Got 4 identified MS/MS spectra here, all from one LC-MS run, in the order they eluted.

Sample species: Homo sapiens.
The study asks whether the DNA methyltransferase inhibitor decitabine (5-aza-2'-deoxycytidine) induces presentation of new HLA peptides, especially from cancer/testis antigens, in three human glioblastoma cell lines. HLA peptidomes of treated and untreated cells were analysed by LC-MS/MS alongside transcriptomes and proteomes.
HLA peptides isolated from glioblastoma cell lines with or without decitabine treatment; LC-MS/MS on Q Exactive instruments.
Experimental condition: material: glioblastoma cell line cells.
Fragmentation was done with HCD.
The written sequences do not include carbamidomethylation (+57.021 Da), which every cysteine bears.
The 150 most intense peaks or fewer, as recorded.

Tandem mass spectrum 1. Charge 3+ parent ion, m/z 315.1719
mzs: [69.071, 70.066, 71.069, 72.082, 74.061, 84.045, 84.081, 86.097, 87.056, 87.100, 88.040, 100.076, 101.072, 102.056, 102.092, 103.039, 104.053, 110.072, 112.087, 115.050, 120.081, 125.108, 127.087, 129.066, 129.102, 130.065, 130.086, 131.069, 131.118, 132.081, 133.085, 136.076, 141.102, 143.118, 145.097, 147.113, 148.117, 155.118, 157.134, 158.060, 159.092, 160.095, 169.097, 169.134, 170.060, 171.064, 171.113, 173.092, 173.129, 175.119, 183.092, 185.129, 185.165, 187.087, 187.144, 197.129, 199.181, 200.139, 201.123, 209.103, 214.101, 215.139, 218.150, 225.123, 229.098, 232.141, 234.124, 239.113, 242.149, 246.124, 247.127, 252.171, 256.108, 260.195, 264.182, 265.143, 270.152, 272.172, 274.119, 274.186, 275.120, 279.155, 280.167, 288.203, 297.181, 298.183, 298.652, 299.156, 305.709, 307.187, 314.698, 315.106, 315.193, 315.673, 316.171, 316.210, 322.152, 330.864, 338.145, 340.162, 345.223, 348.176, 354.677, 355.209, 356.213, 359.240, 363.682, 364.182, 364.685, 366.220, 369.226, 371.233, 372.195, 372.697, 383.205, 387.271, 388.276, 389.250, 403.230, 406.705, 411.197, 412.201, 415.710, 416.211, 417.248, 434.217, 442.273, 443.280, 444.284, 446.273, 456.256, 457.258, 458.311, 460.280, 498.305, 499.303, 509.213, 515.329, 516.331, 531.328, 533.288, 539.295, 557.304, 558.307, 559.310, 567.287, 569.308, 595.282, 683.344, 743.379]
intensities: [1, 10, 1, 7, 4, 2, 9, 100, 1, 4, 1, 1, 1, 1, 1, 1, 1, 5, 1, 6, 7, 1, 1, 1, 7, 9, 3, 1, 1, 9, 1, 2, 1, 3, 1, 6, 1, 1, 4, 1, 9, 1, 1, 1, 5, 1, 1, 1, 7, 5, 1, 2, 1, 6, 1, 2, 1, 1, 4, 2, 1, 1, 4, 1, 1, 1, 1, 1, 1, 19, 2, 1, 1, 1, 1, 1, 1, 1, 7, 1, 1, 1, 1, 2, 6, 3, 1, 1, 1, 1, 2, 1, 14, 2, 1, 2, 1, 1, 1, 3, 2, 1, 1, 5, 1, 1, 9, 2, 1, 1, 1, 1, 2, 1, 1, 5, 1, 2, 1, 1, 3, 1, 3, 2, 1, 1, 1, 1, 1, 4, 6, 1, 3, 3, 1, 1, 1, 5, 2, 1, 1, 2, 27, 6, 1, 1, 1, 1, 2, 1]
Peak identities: y1 (147.113), y1(2+) (74.061), y2 (218.150), y3 (355.209), y4 (456.256), y5 (557.304), y5(2+) (279.155), y6 (743.379), y6(2+) (372.195), y7(2+) (415.710), b2 (201.123), b6(2+) (363.682), y1-H2O (129.102), y1-NH3 (130.086), y2-H2O (200.139), y5-H2O (539.295), y5-H2O(2+) (270.152), y7-H2O(2+) (406.705), b6-H2O(2+) (354.677), a2 (173.129), internal HA (209.103), internal TH (239.113), internal SW-CO (246.124), internal SW-H2O (256.108), internal SW (274.119), internal TTH-H2O (322.152), internal TTH (340.162), internal TTHA (411.197), immonium K-NH3 (84.081), immonium L/I (86.097), immonium H (110.072), immonium W (159.092), immonium L/I 13C (87.100), y1 13C (148.117), immonium W 13C (160.095), internal SW-CO 13C (247.127), internal SW 13C (275.120), y3 13C (356.213), b6(2+) 13C (364.182), b6(2+) 13C2 (364.685), y6(2+) 13C (372.697), internal TTHA 13C (412.201), y7(2+) 13C (416.211), y4 13C (457.258), y5 13C (558.307), y5 13C2 (559.310)
Proposed peptides:
1. LSWTTHAK, 99%

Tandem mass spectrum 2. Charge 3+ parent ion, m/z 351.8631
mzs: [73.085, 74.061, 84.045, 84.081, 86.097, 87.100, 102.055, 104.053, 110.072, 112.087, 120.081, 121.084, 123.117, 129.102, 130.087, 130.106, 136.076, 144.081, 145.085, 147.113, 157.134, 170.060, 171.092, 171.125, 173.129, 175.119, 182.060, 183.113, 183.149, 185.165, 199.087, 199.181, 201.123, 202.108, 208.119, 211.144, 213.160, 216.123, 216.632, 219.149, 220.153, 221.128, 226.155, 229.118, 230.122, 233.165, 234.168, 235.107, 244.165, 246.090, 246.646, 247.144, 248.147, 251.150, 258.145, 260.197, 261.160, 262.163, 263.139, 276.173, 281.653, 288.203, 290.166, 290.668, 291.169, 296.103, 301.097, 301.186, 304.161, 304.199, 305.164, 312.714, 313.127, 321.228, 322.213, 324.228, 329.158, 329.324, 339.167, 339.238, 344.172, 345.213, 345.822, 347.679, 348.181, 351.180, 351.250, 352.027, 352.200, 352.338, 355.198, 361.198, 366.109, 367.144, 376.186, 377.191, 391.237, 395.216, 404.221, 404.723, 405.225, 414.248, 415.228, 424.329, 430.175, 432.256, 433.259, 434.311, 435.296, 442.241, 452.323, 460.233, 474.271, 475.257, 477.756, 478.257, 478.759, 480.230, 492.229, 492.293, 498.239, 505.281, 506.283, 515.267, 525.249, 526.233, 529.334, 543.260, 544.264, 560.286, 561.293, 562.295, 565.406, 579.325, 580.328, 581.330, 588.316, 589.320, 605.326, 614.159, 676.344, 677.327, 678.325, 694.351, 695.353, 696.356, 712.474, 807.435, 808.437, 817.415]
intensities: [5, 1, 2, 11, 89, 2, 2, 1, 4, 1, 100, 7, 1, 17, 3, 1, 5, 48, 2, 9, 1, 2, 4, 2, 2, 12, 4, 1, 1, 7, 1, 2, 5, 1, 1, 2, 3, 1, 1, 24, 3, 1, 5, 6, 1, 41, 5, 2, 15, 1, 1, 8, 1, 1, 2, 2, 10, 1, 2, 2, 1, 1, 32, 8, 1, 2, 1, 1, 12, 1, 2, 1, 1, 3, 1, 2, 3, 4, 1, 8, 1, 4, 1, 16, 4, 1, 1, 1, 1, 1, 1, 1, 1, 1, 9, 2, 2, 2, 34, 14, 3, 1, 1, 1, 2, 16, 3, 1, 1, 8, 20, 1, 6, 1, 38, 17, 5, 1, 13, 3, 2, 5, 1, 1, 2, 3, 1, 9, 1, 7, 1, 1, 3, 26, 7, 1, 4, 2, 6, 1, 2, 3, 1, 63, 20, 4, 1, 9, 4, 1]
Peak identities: y1 (175.119), y2 (304.161), y3 (432.256), y3(2+) (216.632), y4 (579.325), y4(2+) (290.166), y5 (694.351), y5(2+) (347.679), y6 (807.435), y6(2+) (404.221), y7(2+) (477.756), b2 (247.144), b4 (475.257), y3-H2O (414.248), y3-NH3 (415.228), y3-NH3(2+) (208.119), y4-NH3(2+) (281.653), y5-H2O (676.344), y5-NH3 (677.327), y5-NH3(2+) (339.167), y6-H2O(2+) (395.216), a2 (219.149), internal LD-CO (201.123), internal LD (229.118), internal FL-CO (233.165), internal KE (258.145), internal FL (261.160), internal FLD (376.186), immonium E-H2O (84.045), immonium K-NH3 (84.081), immonium L/I (86.097), immonium E (102.055), immonium R-NH3 (112.087), immonium F (120.081), immonium L/I 13C (87.100), immonium F 13C (121.084), a2 13C (220.153), internal LD 13C (230.122), internal FL-CO 13C (234.168), b2 13C (248.147), internal FL 13C (262.163), y4(2+) 13C (290.668), y4(2+) 13C2 (291.169), y2 13C (305.164), y5(2+) 13C (348.181), internal FLD 13C (377.191), y6(2+) 13C (404.723), y6(2+) 13C2 (405.225), y3 13C (433.259), y7(2+) 13C (478.257), y7(2+) 13C2 (478.759), y4 13C (580.328), y4 13C2 (581.330), y5-NH3 13C (678.325), y5 13C (695.353), y5 13C2 (696.356), y6 13C (808.437)
Proposed peptides:
1. VFLDFKER, 99%

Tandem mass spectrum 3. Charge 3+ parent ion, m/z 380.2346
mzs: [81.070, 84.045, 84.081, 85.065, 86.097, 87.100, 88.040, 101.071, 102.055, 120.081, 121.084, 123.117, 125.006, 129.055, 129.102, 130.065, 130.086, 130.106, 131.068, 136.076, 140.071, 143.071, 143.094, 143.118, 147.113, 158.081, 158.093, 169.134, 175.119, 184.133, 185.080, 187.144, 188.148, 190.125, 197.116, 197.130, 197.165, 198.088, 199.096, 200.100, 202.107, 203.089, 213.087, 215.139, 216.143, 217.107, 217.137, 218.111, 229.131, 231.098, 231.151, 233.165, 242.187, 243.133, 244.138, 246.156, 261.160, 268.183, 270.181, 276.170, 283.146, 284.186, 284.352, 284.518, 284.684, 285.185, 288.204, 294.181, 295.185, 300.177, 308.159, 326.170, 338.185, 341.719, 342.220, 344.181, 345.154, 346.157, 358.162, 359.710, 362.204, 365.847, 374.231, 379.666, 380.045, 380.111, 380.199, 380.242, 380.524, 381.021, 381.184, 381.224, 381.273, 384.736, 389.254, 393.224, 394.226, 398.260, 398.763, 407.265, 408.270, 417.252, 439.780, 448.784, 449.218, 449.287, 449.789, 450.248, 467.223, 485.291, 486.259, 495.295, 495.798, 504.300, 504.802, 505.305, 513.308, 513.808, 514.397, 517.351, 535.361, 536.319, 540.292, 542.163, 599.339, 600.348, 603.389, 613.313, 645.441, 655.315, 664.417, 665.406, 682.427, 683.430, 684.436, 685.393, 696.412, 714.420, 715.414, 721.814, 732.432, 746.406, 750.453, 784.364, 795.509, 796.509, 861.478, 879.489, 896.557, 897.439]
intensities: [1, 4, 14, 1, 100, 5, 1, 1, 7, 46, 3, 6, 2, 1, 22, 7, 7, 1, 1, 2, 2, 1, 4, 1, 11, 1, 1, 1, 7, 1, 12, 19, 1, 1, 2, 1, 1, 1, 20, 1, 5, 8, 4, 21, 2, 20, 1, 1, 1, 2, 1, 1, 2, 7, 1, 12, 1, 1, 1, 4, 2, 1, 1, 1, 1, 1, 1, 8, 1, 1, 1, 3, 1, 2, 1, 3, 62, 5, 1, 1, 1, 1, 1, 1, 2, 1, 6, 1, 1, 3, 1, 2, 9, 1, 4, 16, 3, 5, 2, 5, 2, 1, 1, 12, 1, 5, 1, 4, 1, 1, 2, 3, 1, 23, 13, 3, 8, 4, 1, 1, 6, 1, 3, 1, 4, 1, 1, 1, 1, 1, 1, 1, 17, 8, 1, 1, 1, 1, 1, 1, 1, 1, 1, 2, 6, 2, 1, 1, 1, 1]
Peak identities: y1 (147.113), y2 (294.181), y3 (407.265), y4 (535.361), y4(2+) (268.183), y5 (682.427), y5(2+) (341.719), y6 (795.509), y6(2+) (398.260), y7 (896.557), y7(2+) (448.784), y8(2+) (513.308), b2 (243.133), b3 (344.181), b6 (732.432), y1-H2O (129.102), y1-NH3 (130.086), y2-H2O (276.170), y3-H2O (389.254), y4-H2O (517.351), y5-NH3 (665.406), y7-H2O(2+) (439.780), y8-H2O(2+) (504.300), b3-H2O (326.170), b6-H2O (714.420), a2 (215.139), prec-H2O(3+) (374.231), internal ET-H2O (213.087), internal ET (231.098), internal LF-CO (233.165), internal KI (242.187), internal LF (261.160), internal TLF (362.204), internal FKIF (536.319), immonium E-H2O (84.045), immonium K-NH3 (84.081), immonium L/I (86.097), immonium E (102.055), immonium F (120.081), immonium L/I 13C (87.100), immonium F 13C (121.084), y1-H2O 13C (130.106), a2 13C (216.143), b2 13C (244.138), y2 13C (295.185), y5(2+) 13C (342.220), y6(2+) 13C (398.763), y3 13C (408.270), y7(2+) 13C (449.287), y7(2+) 13C2 (449.789), y8-H2O(2+) 13C (504.802), y8-H2O(2+) 13C2 (505.305), y8(2+) 13C (513.808), y5 13C (683.430), y5 13C2 (684.436), y6 13C (796.509)
Proposed peptides:
1. LETLFKIFK, 99%

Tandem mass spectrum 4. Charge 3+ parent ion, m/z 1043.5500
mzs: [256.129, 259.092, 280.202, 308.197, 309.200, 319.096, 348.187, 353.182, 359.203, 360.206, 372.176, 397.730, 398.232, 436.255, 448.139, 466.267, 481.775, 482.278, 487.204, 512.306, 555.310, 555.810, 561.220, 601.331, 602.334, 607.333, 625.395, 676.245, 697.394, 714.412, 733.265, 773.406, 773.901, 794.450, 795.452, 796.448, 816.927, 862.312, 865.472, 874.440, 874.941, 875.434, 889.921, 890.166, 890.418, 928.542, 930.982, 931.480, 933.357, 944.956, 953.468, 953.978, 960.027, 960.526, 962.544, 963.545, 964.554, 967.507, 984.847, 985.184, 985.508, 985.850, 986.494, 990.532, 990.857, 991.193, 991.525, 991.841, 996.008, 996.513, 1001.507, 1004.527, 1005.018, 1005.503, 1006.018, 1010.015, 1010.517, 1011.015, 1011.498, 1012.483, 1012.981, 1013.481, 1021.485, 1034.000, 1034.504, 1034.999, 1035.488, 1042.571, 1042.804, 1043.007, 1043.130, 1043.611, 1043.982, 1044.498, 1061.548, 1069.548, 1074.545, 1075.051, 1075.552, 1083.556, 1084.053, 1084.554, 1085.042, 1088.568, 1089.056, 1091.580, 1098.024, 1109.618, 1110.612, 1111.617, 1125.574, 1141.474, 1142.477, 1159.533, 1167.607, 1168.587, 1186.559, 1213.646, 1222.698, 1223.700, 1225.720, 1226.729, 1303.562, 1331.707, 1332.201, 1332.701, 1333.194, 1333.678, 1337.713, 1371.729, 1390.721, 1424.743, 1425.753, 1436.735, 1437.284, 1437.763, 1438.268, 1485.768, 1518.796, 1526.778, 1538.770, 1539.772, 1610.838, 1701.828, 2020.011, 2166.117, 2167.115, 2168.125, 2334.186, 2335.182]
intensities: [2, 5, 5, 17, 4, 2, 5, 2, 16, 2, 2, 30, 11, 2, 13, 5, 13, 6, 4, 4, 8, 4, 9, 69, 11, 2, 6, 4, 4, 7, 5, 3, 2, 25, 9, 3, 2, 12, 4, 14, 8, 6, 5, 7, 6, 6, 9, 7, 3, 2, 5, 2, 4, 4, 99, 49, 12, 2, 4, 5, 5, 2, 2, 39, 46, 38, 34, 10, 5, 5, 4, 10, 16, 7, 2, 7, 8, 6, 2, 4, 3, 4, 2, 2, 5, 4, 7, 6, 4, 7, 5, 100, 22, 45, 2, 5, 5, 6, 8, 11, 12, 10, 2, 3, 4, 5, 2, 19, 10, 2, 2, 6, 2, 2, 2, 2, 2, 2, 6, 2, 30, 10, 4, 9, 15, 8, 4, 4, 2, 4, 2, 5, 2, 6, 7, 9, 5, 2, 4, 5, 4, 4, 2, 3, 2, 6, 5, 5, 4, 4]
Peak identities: y3 (359.203), y6 (697.394), y7 (794.450), y7(2+) (397.730), y9 (962.544), y9(2+) (481.775), y10 (1109.618), y10(2+) (555.310), y11 (1222.698), y12 (1337.713), y13 (1424.743), y14 (1538.770), y25(2+) (1331.707), y27(2+) (1436.735), y28(3+) (990.532), b3 (256.129), b4 (353.182), b5 (466.267), b14 (1371.729), b15 (1518.796), b19(2+) (953.468), b20(2+) (1010.015), b21 (2166.117), b21(2+) (1083.556), b23 (2334.186), b23(2+) (1167.607), y10-H2O (1091.580), b19-NH3(2+) (944.956), b20-NH3(2+) (1001.507), b21-H2O(2+) (1074.545), internal PPI (308.197), internal PPQI (436.255), internal PPI 13C (309.200), y3 13C (360.206), y7(2+) 13C (398.232), y9(2+) 13C (482.278), y10(2+) 13C (555.810), y7 13C (795.452), b19(2+) 13C (953.978), y9 13C (963.545), y9 13C2 (964.554), b20(2+) 13C (1010.517), b20(2+) 13C2 (1011.015), b21-H2O(2+) 13C (1075.051), b21-H2O(2+) 13C2 (1075.552), b21(2+) 13C (1084.053), b21(2+) 13C2 (1084.554), y10 13C (1110.612), y10 13C2 (1111.617), y11 13C (1223.700), y25(2+) 13C (1332.201), y25(2+) 13C2 (1332.701), y25(2+) 13C3 (1333.194), y13 13C (1425.753), y14 13C (1539.772), b21 13C (2167.115), b21 13C2 (2168.125), b23 13C (2335.182)
Proposed peptides:
1. SAPPIPSRPGPQSVFANSDLFPAPPQIPSR picked at isotope +1, 90%